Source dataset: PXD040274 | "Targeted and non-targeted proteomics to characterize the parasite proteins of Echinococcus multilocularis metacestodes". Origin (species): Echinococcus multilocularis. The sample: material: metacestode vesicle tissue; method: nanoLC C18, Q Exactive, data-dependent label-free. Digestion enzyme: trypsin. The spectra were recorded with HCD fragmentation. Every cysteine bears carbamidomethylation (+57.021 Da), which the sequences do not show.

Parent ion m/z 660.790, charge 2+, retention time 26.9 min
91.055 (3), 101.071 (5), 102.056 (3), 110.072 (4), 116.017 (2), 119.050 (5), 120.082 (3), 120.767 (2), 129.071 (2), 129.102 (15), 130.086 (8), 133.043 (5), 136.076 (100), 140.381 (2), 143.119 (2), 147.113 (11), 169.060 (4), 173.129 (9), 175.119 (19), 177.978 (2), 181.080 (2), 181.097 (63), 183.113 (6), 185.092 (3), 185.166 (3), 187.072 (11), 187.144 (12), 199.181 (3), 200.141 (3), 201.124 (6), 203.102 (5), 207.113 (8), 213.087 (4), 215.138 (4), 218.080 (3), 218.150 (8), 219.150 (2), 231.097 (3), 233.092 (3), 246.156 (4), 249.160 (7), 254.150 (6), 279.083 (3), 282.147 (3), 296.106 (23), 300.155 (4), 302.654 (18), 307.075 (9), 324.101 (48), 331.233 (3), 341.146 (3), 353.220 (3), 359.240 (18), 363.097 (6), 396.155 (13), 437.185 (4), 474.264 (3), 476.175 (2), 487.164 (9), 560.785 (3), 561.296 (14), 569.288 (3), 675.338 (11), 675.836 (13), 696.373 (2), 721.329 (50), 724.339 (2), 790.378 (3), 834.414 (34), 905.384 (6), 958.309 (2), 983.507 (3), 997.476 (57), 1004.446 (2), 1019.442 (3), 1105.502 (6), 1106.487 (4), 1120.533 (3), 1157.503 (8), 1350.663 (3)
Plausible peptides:
1) YCYICSDIAR - near certain
Mods: only the fixed ones
Elemental formula: C56H85N15O18S2
Explained intensity: 52%
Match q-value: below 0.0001
Species: Echinococcus multilocularis
Neutral mass: 1319.565 Da
Order taken from the database: none
Peak labels:
133.043  Imm-C(cam)
136.076  Imm-Y
175.119  y1
246.156  y2
296.106  a2
300.155  int. DIA
324.101  b2
359.240  y3
363.097  int. CSD
437.185  int. CYI
474.264  y4
487.164  b3
561.296  y5
721.329  y6
834.414  y7
997.476  y8
1157.503  y9